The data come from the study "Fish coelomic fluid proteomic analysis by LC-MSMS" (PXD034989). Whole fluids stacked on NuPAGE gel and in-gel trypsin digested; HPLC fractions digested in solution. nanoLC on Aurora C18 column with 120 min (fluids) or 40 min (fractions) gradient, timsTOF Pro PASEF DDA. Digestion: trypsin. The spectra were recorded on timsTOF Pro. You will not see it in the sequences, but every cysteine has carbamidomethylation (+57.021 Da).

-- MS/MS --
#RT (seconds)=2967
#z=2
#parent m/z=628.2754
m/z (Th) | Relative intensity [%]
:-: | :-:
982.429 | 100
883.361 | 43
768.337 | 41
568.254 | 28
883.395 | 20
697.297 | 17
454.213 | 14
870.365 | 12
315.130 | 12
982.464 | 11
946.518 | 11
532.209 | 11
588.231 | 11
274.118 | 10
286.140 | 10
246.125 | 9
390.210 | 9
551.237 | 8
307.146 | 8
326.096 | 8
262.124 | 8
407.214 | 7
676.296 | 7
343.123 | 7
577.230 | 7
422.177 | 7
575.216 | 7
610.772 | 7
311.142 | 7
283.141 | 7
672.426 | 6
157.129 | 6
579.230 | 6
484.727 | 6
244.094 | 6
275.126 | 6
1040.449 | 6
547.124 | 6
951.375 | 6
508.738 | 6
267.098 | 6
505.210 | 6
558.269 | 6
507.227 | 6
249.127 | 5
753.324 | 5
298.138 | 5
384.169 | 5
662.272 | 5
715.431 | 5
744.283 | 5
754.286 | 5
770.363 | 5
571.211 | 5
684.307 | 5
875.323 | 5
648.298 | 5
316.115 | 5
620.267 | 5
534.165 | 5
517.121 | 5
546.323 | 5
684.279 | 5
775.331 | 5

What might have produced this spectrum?
1. SWVDAENFCK - very high

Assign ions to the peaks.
{"244.094": "int. EN", "246.125": "a2", "274.118": "b2", "286.140": "int. VDA", "307.146": "y2", "315.130": "int. AEN", "316.115": "int. DAE", "454.213": "y3", "568.254": "y4", "697.297": "y5", "768.337": "y6", "883.361": "y7", "982.429": "y8"}

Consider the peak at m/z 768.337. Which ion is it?
The peak at m/z 768.337 is assigned to y6, which represents the last 6 residues (AENFCK), charge 1+.

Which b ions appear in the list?
b2.

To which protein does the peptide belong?
Galactose-specific lectin nattectin-like (LOC116046602, A0A8C9Z694, Sander lucioperca), residues 52 to 61.